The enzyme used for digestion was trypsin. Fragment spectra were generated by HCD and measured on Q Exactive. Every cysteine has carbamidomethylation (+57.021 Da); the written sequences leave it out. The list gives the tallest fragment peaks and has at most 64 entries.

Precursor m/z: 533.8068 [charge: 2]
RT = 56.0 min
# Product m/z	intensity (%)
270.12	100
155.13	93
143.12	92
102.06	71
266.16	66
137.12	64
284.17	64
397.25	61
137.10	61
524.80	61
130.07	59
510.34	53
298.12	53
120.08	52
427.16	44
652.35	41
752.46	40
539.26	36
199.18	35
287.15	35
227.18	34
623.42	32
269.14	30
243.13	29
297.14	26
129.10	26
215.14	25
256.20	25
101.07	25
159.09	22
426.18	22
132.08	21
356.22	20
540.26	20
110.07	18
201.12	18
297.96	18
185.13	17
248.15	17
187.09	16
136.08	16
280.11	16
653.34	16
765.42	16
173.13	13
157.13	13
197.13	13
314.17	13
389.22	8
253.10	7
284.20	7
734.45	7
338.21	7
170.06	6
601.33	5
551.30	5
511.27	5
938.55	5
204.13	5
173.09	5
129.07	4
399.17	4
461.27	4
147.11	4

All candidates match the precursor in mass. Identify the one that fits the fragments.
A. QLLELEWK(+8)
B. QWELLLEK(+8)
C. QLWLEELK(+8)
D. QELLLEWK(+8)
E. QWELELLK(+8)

Best fit: B

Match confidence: very high, 99%
Peak annotations: 155.13 is y1 | 284.17 is y2 | 397.25 is y3 | 510.34 is y4 | 623.42 is y5 | 752.46 is y6 | 938.55 is y7 | 137.12 is y1-H2O | 266.16 is y2-H2O | 461.27 is y7-NH3++ | 297.14 is b2-H2O | 298.12 is b2-NH3 | 426.18 is b3-H2O | 427.16 is b3-NH3 | 539.26 is b4-H2O | 652.35 is b5-H2O | 101.07 is a1 | 287.15 is a2 | 524.80 is precursor-H2O++ | 199.18 is int. LL-CO | 215.14 is int. EL-CO | 227.18 is int. LL | 243.13 is int. EL | 338.21 is int. ELL-H2O | 356.22 is int. ELL | 102.06 is E immonium | 159.09 is W immonium